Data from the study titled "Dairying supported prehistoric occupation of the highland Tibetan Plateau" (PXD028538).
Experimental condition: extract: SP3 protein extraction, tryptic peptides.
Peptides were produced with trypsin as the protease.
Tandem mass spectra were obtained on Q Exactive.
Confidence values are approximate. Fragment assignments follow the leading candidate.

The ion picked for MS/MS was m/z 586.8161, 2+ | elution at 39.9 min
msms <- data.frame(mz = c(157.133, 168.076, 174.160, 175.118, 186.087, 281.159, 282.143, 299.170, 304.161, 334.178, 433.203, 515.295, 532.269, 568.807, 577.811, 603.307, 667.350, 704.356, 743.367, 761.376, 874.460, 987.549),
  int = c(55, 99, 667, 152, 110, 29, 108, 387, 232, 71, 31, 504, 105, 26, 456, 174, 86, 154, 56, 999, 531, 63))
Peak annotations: y1 at 175.12, y2 at 304.16, y3 at 433.20, y4 at 532.27, y5 at 603.31, y6 at 704.36, y7 at 761.38, y8 at 874.46, y9 at 987.55, b2 at 186.09, b3 at 299.17, y7-H2O at 743.37, b2-H2O at 168.08, b3-H2O at 281.16, b3-NH3 at 282.14, p-H2O^2 at 577.81
Leading candidate: QGLLGTAVEER (confidence 99%)
Mods: none; Molecular formula: C49H85N15O18; Theoretical neutral mass: 1171.6197 Da; Measured neutral mass: 1171.618 Da; Peptide ends: one end was not made by the enzyme